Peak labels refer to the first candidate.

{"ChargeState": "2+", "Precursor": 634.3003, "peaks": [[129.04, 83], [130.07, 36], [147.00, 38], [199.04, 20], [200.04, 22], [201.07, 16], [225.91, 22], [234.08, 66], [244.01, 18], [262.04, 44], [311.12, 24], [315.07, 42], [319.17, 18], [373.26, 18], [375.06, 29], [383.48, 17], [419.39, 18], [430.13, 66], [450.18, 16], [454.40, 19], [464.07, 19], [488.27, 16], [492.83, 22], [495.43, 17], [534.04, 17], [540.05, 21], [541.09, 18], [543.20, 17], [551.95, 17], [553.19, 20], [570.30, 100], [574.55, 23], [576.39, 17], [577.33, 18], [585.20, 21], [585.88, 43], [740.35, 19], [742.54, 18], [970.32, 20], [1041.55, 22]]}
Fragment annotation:
mz,ion
570.30,y10++
129.04,y1-H2O
430.13,y4
234.08,y2
315.07,b3
147.00,y1
200.04,b2
1041.55,y10-H3PO4
585.20,precursor-H3PO4++
970.32,y9-H3PO4
740.35,b7-H3PO4
543.20,b5
Rank 1: KADIDQS[Phospho]PVSK (0.99)
Formula: C50H87N14O22P; Precursor error: +0.3 ppm; Explained intensity: 46%; Backbone bonds with an ion: 7 of 10; From protein: Peptidyl-prolyl cis-trans isomerase G (Ppig, O55035); Taxon: Rattus norvegicus; Precursor neutral mass: 1266.586 Da; Stretches of unproven order: I4-D5, Q6-S7, P8-V9

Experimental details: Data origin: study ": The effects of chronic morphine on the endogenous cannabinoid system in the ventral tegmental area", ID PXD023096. The sample derives from Rattus norvegicus. Conditions of this sample: strain: Sprague Dawley; material: ventral tegmental area tissue; extract: RIPA lysate, SDS-PAGE in-gel trypsin digest. Acquisition was done on Orbitrap Fusion Lumos. Fragments were measured at unit resolution, so match them within 0.5 m/z.